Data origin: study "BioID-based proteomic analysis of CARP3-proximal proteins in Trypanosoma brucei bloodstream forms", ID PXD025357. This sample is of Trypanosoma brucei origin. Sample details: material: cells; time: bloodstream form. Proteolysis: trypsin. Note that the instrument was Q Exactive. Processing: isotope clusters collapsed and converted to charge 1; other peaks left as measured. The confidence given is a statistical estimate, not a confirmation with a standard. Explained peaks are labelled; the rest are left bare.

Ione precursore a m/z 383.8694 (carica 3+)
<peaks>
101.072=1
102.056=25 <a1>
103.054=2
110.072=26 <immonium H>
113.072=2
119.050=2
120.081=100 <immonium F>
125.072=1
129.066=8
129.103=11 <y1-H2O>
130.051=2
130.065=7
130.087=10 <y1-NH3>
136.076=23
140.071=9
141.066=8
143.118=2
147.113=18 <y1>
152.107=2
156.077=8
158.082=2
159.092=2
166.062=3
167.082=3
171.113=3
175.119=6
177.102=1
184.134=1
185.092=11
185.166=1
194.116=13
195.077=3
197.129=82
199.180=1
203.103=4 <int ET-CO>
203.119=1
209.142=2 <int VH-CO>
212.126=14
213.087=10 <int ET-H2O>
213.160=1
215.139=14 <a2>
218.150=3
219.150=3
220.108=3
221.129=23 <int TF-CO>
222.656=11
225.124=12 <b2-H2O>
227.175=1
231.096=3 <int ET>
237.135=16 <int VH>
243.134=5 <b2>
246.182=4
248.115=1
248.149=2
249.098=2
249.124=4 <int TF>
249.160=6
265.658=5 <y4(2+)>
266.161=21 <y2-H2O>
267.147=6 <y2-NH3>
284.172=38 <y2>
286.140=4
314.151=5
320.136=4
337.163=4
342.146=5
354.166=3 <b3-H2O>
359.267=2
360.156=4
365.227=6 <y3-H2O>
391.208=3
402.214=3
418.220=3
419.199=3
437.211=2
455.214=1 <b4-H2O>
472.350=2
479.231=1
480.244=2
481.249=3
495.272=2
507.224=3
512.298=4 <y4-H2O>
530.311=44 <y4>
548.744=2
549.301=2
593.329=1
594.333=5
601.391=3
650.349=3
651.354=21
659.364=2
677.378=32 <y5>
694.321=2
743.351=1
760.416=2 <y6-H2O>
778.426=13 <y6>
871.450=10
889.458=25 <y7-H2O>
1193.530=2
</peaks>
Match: ELETFFVHK
Estimated confidence: very high, 99%
Could also be: none
Mods: none; Molecular formula: C55H80N12O15; Theoretical neutral mass: 1148.5866 Da; Precursor mass error: -0.2 ppm; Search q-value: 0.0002; Protein: Putative enoyl-CoA reductase (ENCR, Q57ZC7); Species: Trypanosoma brucei; Measured neutral mass: 1148.586 Da; Stretches of unproven order: E1-L2, F6-V7